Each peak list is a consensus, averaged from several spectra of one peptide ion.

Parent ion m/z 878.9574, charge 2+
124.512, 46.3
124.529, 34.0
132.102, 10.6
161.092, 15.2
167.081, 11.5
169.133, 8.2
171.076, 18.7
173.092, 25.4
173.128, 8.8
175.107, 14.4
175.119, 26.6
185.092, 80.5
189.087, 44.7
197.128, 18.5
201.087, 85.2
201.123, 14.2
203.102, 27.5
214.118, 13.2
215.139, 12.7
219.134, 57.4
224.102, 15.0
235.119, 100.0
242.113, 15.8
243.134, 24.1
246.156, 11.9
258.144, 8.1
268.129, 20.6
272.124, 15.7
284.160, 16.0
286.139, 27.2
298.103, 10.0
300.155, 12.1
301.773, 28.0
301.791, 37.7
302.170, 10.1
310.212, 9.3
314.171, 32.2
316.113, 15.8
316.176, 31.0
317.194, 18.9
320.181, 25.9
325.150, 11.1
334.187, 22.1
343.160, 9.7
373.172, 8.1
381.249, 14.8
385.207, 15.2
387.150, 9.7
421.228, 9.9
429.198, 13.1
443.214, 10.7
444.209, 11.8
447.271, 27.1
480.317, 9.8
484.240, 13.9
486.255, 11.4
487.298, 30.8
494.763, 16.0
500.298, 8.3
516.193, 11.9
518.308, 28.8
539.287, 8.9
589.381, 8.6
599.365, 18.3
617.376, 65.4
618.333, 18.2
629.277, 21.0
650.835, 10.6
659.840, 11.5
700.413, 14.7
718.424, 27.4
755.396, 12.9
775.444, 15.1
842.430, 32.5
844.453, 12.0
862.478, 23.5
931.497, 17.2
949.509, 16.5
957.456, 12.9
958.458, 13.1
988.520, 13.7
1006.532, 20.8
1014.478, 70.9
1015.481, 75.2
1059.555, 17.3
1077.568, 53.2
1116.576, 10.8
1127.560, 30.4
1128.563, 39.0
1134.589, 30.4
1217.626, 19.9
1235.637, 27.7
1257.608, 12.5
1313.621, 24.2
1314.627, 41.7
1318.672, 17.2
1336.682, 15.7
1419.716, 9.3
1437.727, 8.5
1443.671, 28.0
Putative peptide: HPVIAVTGSSGAGTTTTSL [99%]
Modified residues: none
Molecular formula: C74H125N21O28
Bond coverage: 17 of 18
Protein match: Probable phosphoribulokinase (prkB, P0AEX5)
Position in protein: 5-23
Taxon: Escherichia coli
Explained peaks:
235.12 → b2
617.38 → b6
219.13 → y2
1077.57 → b12
316.18 → b3-H2O
1134.59 → b13
518.31 → b5
1235.64 → b14
718.42 → b7
447.27 → b4
320.18 → y3
862.48 → b9
334.19 → b3
1006.53 → b11
1217.63 → b14-H2O
599.37 → b6-H2O
1059.56 → b12-H2O
931.50 → b10-H2O
1318.67 → b15-H2O
949.51 → b10
494.76 → b11-H2O^2
1336.68 → b15
775.44 → b8
381.25 → internal-PVIA
700.41 → b7-H2O
201.12 → y2-H2O
988.52 → b11-H2O
659.84 → b15-H2O^2
1116.58 → b13-H2O
132.10 → y1
302.17 → y3-H2O
421.23 → y4
480.32 → internal-PVIAV
310.21 → internal-PVI
1419.72 → b16-H2O
539.29 → b12^2
589.38 → a6
1437.73 → b16
500.30 → b5-H2O
258.14 → internal-VTG

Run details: The sample material stems from Escherichia coli. Fragmentation = HCD.